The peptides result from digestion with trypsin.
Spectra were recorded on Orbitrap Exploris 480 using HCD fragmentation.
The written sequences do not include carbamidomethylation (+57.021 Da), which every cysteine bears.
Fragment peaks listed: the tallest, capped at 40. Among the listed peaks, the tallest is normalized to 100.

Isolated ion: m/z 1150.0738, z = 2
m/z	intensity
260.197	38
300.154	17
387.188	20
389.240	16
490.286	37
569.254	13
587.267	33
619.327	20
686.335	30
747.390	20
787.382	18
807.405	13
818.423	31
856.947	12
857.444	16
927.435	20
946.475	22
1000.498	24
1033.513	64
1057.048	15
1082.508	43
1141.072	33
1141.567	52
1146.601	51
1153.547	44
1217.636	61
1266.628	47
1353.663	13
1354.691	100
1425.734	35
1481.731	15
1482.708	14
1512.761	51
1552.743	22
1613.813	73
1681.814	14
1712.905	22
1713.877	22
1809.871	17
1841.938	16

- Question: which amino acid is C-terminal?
  K, lysine.

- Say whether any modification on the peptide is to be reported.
  Negative.

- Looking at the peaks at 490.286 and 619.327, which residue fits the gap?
  gap=129.041; residue=glutamate (E); residue mass=129.043

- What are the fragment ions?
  {"260.197": "y2", "389.240": "y3", "490.286": "y4", "619.327": "y5", "747.390": "y6", "818.423": "y7", "946.475": "y8", "1033.513": "y9", "1146.601": "y10", "1217.636": "y11", "1354.691": "y12", "1425.734": "y13", "1512.761": "y14", "1613.813": "y15", "807.405": "y15^2+", "856.947": "y16^2+", "1841.938": "y17", "1000.498": "y19^2+", "1057.048": "y20^2+", "300.154": "b3", "387.188": "b4", "587.267": "b6", "686.335": "b7", "787.382": "b8", "1082.508": "b11", "1153.547": "b12", "1266.628": "b13", "1353.663": "b14", "1481.731": "b15", "1552.743": "b16", "1809.871": "b18", "569.254": "b6-H2O", "927.435": "b10-H2O", "1141.072": "p-H2O^2+", "1141.567": "p-NH3^2+", "857.444": "y16^2+ 13C"}

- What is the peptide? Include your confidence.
  GEISAEVTSAHALSQAQETELK, probability 99%

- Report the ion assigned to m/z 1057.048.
  For m/z 1057.048, the assignment is y20^2+: the last 20 residues (ISAEVTSAHALSQAQETELK), charge 2+.

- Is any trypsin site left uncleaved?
  No missed cleavages.